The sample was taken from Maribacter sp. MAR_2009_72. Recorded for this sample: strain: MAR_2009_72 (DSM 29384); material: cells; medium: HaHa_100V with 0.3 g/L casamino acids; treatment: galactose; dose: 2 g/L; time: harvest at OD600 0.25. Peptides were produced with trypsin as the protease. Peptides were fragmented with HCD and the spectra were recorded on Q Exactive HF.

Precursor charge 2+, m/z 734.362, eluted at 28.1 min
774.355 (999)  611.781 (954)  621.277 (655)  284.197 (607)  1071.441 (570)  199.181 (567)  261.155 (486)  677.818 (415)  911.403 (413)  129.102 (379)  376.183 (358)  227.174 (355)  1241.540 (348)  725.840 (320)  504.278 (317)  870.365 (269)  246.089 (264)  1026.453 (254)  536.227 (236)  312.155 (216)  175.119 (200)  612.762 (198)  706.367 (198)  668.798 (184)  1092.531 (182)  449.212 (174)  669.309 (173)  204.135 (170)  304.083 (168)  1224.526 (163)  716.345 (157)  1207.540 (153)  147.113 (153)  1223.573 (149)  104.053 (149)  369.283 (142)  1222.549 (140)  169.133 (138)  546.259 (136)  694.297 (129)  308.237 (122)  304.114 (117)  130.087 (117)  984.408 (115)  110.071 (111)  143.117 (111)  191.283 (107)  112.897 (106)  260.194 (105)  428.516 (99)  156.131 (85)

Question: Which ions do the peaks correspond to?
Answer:
ion	m/z
y(1)	147.113
y(2)	204.135
y(3)	261.155
y(4)	376.183
y(8)	870.365
y(9)	984.408
y(10)	1071.441
y(10)(2+)	536.227
y(12)	1241.540
y(12)(2+)	621.277
y(13)(2+)	677.818
b(2)	227.174
b(3)	284.197
b(10)	1092.531
y(1)-18	129.102
y(1)-17	130.087
y(12)-17	1224.526
y(12)-17(2+)	612.762
y(13)-17(2+)	669.309
a(2)	199.181
prec-17(2+)	725.840
Imm-H	110.071

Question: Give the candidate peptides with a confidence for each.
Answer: LLGISNHNQDDGGK
Match confidence: 0.99
Competing matches: none

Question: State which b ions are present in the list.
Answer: b2, b3 and b10.